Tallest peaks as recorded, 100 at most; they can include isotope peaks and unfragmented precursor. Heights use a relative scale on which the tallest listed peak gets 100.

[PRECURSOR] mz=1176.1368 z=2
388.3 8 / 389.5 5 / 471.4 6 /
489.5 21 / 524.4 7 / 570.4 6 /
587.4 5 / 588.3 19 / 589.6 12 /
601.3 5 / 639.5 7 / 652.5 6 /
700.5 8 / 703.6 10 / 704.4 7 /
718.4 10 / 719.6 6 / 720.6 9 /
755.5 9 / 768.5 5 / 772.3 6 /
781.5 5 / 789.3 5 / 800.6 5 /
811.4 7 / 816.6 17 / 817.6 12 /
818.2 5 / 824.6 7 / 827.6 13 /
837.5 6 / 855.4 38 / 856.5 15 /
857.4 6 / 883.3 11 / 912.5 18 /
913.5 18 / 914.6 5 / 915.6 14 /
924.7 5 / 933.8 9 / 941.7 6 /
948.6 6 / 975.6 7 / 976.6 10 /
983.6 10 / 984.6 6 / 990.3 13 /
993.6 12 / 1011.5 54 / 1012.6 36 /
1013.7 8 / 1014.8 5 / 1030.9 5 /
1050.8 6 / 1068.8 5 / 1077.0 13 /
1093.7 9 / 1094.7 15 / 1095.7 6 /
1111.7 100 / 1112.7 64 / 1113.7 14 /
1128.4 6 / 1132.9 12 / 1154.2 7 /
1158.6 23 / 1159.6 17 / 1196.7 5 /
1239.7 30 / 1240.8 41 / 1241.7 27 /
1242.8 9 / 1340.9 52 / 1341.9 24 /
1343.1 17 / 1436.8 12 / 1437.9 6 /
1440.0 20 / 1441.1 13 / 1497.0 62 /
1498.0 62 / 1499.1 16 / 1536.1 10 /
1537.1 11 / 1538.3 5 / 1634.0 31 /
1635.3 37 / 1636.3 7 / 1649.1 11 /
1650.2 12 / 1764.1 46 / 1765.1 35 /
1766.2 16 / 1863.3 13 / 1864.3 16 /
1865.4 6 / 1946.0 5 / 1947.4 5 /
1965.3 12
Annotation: 388.3 -> y4, 489.5 -> y5, 588.3 -> y6, 703.6 -> y7, 816.6 -> y8, 915.6 -> y9, 1111.7 -> y11, 1239.7 -> y12, 1340.9 -> y13, 1440.0 -> y14, 720.6 -> y14^2, 1497.0 -> y15, 1634.0 -> y16, 883.3 -> y17^2, 933.8 -> y18^2, 990.3 -> y19^2, 587.4 -> b6, 718.4 -> b7, 855.4 -> b8, 912.5 -> b9, 1011.5 -> b10, 1240.8 -> b12, 1436.8 -> b14, 1649.1 -> b16, 1764.1 -> b17, 1863.3 -> b18, 471.4 -> y5-H2O, 1093.7 -> y11-H2O, 924.7 -> y18-H2O^2, 700.5 -> b7-H2O, 837.5 -> b8-H2O, 993.6 -> b10-H2O, 1094.7 -> b11-H2O, 1946.0 -> b19-H2O, 827.6 -> a8, 983.6 -> a10, 817.6 -> y8 M+1, 856.5 -> b8 M+1, 1012.6 -> b10 M+1, 1095.7 -> b11-H2O M+1, 1241.7 -> b12 M+1, 1341.9 -> y13 M+1, 1437.9 -> b14 M+1, 1441.1 -> y14 M+1, 1498.0 -> y15 M+1, 1650.2 -> b16 M+1, 1864.3 -> b18 M+1
Best match: VTGDLTMHGVTKPVVLDVTGPSK - very strong
Chemical formula: C103H175N27O33S
Mass error: +1.0 ppm
Intensity explained: 64%
Bonds covered: 15 of 22
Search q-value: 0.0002
Protein: YceI-like family protein (MXAN_5877, Q1D009)
Measured neutral mass: 2350.259 Da

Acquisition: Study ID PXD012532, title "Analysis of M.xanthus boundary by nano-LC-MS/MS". The sample was sourced from Myxococcus xanthus DK 1622. Sample details: strain: DK1622; material: colony cells from interaction zone; medium: CTT agar (1.5%); pairing: wild type with wild type (non-boundary); genotype: wild type. The protease here was trypsin. Spectra were recorded on LTQ Orbitrap Velos using CID fragmentation. Fragment masses are of low resolution, good to about 0.5 m/z.